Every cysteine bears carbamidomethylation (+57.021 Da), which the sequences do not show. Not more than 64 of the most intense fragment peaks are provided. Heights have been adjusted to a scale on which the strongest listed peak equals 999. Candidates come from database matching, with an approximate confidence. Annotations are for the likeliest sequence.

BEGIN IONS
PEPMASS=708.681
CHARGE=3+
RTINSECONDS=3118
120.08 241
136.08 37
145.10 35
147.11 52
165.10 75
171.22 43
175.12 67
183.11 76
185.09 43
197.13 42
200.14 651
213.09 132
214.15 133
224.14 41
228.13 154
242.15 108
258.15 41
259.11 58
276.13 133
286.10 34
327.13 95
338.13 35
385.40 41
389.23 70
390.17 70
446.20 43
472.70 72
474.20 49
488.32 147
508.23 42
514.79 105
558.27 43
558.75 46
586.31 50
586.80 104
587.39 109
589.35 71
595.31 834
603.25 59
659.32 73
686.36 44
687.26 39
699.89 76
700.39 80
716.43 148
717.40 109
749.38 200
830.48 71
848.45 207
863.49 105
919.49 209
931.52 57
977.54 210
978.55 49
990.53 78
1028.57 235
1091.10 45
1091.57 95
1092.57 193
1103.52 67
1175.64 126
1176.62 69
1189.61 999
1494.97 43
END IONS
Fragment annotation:
| m/z | ion |
|---|---|
| 120.08 | imm. F |
| 919.49 | y8 |
| 848.45 | y7 |
| 749.38 | y6 |
| 276.13 | b2 |
| 1091.57 | y10 |
| 990.53 | y9 |
| 589.35 | y5 |
| 390.17 | b3 |
| 259.11 | b2-NH3 |
| 147.11 | y1 |
| 558.27 | b5 |
| 258.15 | y2-H2O |
Likeliest peptide: FQNPATSESATAAVCSLLEK
Estimated confidence: secure
Other possibilities: n/a
Modifications: only the fixed ones
Share of listed intensity explained: 19%
Cleavages seen: 10 of 19
Order not shown by the fragments: F1-Q2, P4-A5, T6-A10, S16-E19

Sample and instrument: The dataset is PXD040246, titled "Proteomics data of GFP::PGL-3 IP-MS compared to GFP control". Species sampled: Caenorhabditis elegans. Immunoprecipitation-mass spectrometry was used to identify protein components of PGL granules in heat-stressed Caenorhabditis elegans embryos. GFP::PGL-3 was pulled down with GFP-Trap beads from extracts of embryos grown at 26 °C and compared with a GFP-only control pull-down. The sample: material: embryos; treatment: heat stress (26 °C); extract: GFP-Trap immunoprecipitation. Enzyme used for proteolysis: trypsin. Acquisition details: instrument Orbitrap Exploris 480, fragmentation HCD.